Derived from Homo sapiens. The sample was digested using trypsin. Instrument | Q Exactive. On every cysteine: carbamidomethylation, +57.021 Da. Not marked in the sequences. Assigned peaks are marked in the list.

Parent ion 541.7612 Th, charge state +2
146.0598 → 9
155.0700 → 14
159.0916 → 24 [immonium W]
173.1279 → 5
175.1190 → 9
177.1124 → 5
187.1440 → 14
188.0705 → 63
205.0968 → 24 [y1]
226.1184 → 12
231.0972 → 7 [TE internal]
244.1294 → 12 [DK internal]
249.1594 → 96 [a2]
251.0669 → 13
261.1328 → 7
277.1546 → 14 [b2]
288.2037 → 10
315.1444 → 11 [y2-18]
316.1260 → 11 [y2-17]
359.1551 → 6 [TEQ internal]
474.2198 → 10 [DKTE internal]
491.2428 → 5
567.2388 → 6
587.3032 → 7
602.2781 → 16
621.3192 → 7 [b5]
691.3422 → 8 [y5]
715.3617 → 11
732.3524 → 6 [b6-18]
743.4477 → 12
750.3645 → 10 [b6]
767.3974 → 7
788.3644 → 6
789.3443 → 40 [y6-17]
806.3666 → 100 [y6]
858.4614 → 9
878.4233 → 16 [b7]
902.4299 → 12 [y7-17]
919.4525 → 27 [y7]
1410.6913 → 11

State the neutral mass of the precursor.
1081.508 Da, which is the difference m/z − 1.00728 multiplied by 2.

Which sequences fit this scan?
YLDKTEQW
Posterior probability: 0.99
Alternative assignments: none in contention

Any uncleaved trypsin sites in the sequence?
Cleavage was missed after K4, for a total of 1.

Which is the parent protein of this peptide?
Complement C4-A (C4A, P0C0L4), residues 1027 to 1034; number of other genes with the same peptide: 1.